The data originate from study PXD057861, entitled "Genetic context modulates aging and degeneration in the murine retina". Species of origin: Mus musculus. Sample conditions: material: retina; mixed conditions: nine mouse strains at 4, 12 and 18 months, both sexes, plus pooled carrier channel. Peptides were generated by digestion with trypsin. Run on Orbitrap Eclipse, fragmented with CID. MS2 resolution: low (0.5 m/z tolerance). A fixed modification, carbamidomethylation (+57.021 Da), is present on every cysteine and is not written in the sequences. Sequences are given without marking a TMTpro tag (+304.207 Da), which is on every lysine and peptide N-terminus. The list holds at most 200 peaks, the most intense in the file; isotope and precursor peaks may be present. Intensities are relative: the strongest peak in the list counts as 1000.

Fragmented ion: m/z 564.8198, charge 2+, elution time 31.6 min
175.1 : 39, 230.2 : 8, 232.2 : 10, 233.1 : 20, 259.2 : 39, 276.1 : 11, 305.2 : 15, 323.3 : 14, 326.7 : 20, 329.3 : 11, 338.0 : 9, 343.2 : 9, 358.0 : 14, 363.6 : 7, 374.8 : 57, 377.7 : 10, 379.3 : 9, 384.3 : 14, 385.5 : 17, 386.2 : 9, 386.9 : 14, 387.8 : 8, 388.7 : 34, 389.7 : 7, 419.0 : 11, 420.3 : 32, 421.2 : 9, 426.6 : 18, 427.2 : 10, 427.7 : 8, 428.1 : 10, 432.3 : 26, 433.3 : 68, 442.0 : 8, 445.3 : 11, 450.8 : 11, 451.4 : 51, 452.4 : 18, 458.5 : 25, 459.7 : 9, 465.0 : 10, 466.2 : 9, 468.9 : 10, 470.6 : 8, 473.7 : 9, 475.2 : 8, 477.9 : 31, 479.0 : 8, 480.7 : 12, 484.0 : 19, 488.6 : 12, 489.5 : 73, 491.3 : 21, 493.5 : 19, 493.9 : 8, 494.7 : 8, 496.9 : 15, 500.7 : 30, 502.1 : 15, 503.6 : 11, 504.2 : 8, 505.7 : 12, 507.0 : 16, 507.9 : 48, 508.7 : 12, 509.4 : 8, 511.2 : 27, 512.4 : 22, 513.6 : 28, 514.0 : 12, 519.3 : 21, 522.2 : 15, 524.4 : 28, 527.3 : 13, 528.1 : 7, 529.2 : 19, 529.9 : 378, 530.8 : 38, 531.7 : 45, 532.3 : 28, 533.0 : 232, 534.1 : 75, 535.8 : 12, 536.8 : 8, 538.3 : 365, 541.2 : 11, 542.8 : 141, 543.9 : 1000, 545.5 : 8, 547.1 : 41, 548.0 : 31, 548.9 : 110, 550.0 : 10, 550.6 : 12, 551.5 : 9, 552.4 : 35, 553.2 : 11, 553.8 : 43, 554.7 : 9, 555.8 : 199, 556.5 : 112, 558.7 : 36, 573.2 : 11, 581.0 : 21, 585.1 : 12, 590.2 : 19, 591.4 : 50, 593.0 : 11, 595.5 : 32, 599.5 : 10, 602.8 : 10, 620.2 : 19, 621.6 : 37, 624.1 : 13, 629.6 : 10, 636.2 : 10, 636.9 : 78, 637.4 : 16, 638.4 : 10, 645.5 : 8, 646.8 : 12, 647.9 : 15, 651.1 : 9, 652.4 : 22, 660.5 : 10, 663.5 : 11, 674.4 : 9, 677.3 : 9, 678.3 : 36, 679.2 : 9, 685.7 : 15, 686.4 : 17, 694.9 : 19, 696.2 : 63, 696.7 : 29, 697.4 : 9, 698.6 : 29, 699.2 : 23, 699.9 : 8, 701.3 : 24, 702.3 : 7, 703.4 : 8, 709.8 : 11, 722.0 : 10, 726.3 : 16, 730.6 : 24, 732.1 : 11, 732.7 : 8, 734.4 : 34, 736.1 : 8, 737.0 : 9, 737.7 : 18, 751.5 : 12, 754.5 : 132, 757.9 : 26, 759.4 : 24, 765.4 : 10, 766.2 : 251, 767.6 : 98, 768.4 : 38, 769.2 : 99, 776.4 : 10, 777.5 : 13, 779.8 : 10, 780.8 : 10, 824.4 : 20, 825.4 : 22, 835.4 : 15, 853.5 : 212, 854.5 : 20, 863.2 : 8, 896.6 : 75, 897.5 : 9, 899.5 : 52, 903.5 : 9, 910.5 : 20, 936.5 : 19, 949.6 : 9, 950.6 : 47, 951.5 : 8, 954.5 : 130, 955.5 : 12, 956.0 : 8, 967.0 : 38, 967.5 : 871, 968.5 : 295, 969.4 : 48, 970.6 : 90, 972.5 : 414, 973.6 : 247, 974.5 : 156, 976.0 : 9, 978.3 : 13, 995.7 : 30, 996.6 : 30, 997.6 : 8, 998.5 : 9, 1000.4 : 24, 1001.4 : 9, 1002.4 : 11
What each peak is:
mz,ion
175.1,y1+
259.2,y2-NH3+
433.3,b1+
538.3,y4+
555.8,p-H2O++
591.4,b3+
678.3,y6-H2O+
679.2,y6-H2O+ 13C
754.5,b4+
825.4,a5+
853.5,b5+
854.5,b5+ 13C
954.5,b6+
955.5,b6+ 13C
Suggested sequence: QTGYVTR (prob. 98%)
Elemental formula: C43[13C]7H82N12[15N]2O15
Theoretical neutral mass: 1127.6260 Da
Bonds covered: 5 of 6
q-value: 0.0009
Protein: Cone cGMP-specific 3',5'-cyclic phosphodiesterase subunit alpha' (Pde6c, Q91ZQ1)
Residues: 171-177
Neutral mass: 1127.625 Da
Residues whose order the peaks leave open: T2-G3